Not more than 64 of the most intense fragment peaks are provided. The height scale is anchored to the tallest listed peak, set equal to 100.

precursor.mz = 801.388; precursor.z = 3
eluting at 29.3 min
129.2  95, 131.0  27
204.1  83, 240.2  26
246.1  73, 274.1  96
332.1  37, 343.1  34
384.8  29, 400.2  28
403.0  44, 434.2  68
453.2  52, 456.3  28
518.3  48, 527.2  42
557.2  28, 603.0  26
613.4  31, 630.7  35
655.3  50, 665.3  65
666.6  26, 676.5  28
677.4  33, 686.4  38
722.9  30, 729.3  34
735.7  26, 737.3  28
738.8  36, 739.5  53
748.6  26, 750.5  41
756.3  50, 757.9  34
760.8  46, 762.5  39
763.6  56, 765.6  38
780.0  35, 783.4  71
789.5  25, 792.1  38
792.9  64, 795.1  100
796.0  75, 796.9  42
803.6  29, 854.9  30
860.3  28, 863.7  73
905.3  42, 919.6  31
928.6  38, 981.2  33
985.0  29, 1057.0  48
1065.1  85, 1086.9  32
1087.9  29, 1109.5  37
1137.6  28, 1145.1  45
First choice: LC[+57.0215]C[+57.0215]LEKGPN[+0.9840]GYGFHLHGEKGK (prob. 0.95)
PTMs: carbamidomethylation on C2, carbamidomethylation on C3 and deamidation on N9
Matched intensity: 33%
Cleavages seen: 13 of 20
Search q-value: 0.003
Measured neutral mass: 2401.142 Da
Residues the ladder does not order: E5-P8, G10-Y11, G12-F13, G17-E18, G20-K21
Peaks accounted for:
- 204.1: y2
- 332.1: y3
- 518.3: y5
- 655.3: y6
- 384.8: y7 2+
- 905.3: y8
- 1109.5: y10
- 665.3: y12 2+
- 722.9: y13 2+
- 928.6: y17 2+
- 985.0: y18 2+
- 1065.1: y19 2+
- 1145.1: y20 2+
- 274.1: b2
- 434.2: b3
- 854.9: y16-H2O 2+
- 246.1: a2
- 557.2: b10-NH3 2+ or b10-H2O 2+

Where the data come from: Material from Sus scrofa domesticus was analysed. Experimental condition: strain: Duroc; material: seminal plasma extracellular vesicles; method: nano-LC C18, Orbitrap Fusion Lumos, positive mode, data-dependent acquisition. Cleaved with trypsin. Fragmentation: HCD. Fragment m/z values are accurate only to about 0.5.